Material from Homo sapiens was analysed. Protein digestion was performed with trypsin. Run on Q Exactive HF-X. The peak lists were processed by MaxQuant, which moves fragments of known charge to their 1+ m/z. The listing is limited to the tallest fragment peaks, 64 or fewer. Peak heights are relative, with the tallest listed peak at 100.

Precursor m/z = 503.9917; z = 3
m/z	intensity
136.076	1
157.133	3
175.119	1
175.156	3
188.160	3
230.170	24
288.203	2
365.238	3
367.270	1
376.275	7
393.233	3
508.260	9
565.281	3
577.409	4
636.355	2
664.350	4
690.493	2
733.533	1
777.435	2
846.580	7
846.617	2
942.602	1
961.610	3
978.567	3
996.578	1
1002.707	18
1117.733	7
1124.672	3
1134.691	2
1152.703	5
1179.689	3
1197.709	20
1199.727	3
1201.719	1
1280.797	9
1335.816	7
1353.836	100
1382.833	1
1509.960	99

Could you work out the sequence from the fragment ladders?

Since the precursor at m/z 503.9917 has charge 3+, its neutral mass is 1508.953 Da.

y series | from C-terminus | start H2O + H+ (19.018):
y1 376.275: +357.257 = K(+229.16)
y2 733.533: +357.258 = K(+229.16)
y3 846.617: +113.084 = L/I
y 1002.707: +156.090 = possibly R, or G + V
y 1117.733: +115.026 = D
Step from the last y ion to MH+: 392.23 = Y with the terminal +229.16

b series, reading in from the N-terminus, initial value a proton (1.007):
b1 393.233: +392.226 = Y with the terminal +229.16
b2 508.260: +115.027 = D
b3 565.281: +57.021 = G
b4 664.350: +99.069 = V
b5 777.435: +113.085 = L/I
b6 1134.691: +357.256 = K(+229.16)
Interval from the last b ion to the full peptide (MH+ less H2O): 357.26 = K(+229.16)

Answer: the peptide is (tmt)-YDGVIK(tmt)K(tmt), with calculated mass 1508.953 Da. These steps cannot tell L from I.

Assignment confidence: 0.99
Peak identities: 136.076: imm Y | 230.170: intact tag | 365.238: a1+ | 367.270: y2++ | 376.275: y1+ | 393.233: b1+ | 508.260: b2+ | 565.281: b3+ | 636.355: a4+ | 664.350: b4+ | 733.533: y2+ | 777.435: b5+ | 846.617: y3+ | 1002.707: y5+ | 1117.733: y6+ | 1134.691: b6+ | 1509.960: prec+